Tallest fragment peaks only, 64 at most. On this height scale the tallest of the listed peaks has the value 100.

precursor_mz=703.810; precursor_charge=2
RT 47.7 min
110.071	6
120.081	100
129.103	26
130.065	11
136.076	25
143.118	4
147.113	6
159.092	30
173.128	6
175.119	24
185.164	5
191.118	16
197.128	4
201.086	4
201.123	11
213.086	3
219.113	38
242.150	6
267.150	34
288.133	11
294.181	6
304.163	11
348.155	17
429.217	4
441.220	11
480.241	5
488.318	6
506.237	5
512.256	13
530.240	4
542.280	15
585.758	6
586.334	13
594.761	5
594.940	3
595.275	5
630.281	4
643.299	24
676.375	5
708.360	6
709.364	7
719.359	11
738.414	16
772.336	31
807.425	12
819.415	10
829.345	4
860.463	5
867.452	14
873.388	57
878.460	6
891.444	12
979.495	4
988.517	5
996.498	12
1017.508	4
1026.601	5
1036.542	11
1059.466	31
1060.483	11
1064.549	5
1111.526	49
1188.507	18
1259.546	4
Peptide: FAEWTEMAHER
Probability: 99%
Lower-ranked matches: none
Explained intensity: 53%
Cleavages seen: 10 of 10
Protein: Protein wntless homolog (WLS, Q5T9L3)
Organism: Homo sapiens
Observed mass: 1405.605 Da
Fragment matches:
110.071	6 <H immonium>
120.081	100 <F immonium>
129.103	26 <unassigned>
130.065	11 <unassigned>
136.076	25 <unassigned>
143.118	4 <unassigned>
147.113	6 <unassigned>
159.092	30 <W immonium>
173.128	6 <unassigned>
175.119	24 <y1>
185.164	5 <unassigned>
191.118	16 <a2>
197.128	4 <unassigned>
201.086	4 <int. AE>
201.123	11 <unassigned>
213.086	3 <unassigned>
219.113	38 <b2>
242.150	6 <unassigned>
267.150	34 <unassigned>
288.133	11 <int. WT>
294.181	6 <unassigned>
304.163	11 <y2>
348.155	17 <b3>
429.217	4 <unassigned>
441.220	11 <y3>
480.241	5 <unassigned>
488.318	6 <unassigned>
506.237	5 <unassigned>
512.256	13 <y4>
530.240	4 <y8++>
542.280	15 <unassigned>
585.758	6 <y9-H2O++>
586.334	13 <unassigned>
594.761	5 <y9++>
594.940	3 <unassigned>
595.275	5 <unassigned>
630.281	4 <y10++>
643.299	24 <y5>
676.375	5 <unassigned>
708.360	6 <unassigned>
709.364	7 <unassigned>
719.359	11 <unassigned>
738.414	16 <unassigned>
772.336	31 <y6>
807.425	12 <unassigned>
819.415	10 <unassigned>
829.345	4 <unassigned>
860.463	5 <unassigned>
867.452	14 <unassigned>
873.388	57 <y7>
878.460	6 <unassigned>
891.444	12 <unassigned>
979.495	4 <unassigned>
988.517	5 <unassigned>
996.498	12 <unassigned>
1017.508	4 <unassigned>
1026.601	5 <unassigned>
1036.542	11 <unassigned>
1059.466	31 <y8>
1060.483	11 <unassigned>
1064.549	5 <unassigned>
1111.526	49 <unassigned>
1188.507	18 <y9>
1259.546	4 <y10>

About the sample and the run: Organism(s): Homo sapiens. How were the ions fragmented? By HCD.